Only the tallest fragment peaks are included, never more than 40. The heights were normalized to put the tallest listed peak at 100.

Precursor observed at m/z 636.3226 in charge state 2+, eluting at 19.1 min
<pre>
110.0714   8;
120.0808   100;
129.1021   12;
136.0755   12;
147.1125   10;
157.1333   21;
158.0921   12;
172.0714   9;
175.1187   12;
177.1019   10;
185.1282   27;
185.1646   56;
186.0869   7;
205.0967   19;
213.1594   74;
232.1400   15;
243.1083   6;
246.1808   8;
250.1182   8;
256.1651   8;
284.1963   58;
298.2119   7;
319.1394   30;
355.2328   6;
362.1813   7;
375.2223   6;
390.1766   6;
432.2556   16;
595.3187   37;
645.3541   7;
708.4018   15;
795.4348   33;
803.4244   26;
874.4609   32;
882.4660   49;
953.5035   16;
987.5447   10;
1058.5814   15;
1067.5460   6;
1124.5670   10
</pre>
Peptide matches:
1) FGNASSIYSIGR | secure, 99%
PTMs: none
Calculated mass: 1270.6306 Da
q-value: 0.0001
Protein: Cysteine desulfurase IscS (iscS, A3DDC6)
Observed mass: 1270.631 Da
What each peak is: 120.0808 -> immonium F | 136.0755 -> immonium Y | 158.0921 -> y(1)-17 | 172.0714 -> int GN | 175.1187 -> y(1) | 177.1019 -> a(2) | 186.0869 -> int NA | 205.0967 -> b(2) | 232.1400 -> y(2) | 243.1083 -> int GNA | 319.1394 -> b(3) | 362.1813 -> a(4) | 390.1766 -> b(4) | 432.2556 -> y(4) | 595.3187 -> y(5) | 708.4018 -> y(6) | 795.4348 -> y(7) | 882.4660 -> y(8) | 953.5035 -> y(9) | 1067.5460 -> y(10) | 1124.5670 -> y(11)
Apparently also in the isolation window: VLALAGTGNVEVK, 2+, precursor 635.87. Ions: 147.1125 -> y(1) | 213.1594 -> b(2) | 246.1808 -> y(2) | 284.1963 -> b(3) | 375.2223 -> y(3) | 645.3541 -> y(6) | 803.4244 -> y(8) | 874.4609 -> y(9) | 987.5447 -> y(10) | 1058.5814 -> y(11)

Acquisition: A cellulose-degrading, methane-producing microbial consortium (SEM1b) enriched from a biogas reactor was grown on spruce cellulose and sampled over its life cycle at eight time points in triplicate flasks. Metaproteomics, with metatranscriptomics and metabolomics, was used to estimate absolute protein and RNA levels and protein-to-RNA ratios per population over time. Sample conditions: organism: SEM1b microbial consortium (Ruminiclostridium thermocellum, Coprothermobacter proteolyticus, Methanothermobacter thermautotrophicus and others); material: cells from culture; medium: spruce cellulose medium; time: 18 h. Digestion of the proteins employed trypsin. MS2 spectra: HCD, acquired on Q Exactive.